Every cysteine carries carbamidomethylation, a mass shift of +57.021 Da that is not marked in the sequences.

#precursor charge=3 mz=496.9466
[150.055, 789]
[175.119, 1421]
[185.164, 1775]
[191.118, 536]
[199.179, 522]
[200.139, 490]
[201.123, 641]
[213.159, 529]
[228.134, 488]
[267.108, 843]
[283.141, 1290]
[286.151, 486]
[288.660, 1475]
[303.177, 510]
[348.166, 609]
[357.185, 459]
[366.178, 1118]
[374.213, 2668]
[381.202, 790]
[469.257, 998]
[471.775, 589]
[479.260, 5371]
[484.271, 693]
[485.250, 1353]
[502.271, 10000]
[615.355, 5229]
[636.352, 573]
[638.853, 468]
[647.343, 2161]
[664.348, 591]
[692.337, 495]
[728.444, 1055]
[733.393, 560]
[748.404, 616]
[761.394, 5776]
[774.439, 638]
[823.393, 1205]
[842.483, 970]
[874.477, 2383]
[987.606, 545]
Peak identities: 502.271 y4, 761.394 b7, 479.260 b4, 615.355 y5, 374.213 y3, 874.477 b8, 647.343 b6, 185.164 int. VL-CO, 288.660 b5²⁺, 175.119 y1, 485.250 y4-NH3, 283.141 int. PAN, 366.178 b3, 728.444 y6, 842.483 y7, 267.108 b2, 381.202 b7²⁺, 348.166 b3-H2O, 733.393 a7, 213.159 int. VL, 303.177 y2, 200.139 int. NL-CO, 228.134 int. NL, 286.151 y2-NH3, 357.185 y3-NH3
Match: HEVLPANLIQAQR
Confidence: 0.99
Could also be: none found
Chemical formula: C65H109N21O19; Mass error: -1.9 ppm; Cleavages seen: 11 of 12

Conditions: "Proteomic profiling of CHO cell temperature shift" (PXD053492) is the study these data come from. The sample derives from Cricetulus griseus. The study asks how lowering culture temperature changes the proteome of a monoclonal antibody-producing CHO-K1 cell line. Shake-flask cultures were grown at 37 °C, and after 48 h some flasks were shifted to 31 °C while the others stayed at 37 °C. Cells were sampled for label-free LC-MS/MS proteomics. The peptides result from digestion with trypsin. The instrument was Orbitrap Eclipse, and the fragmentation method was HCD.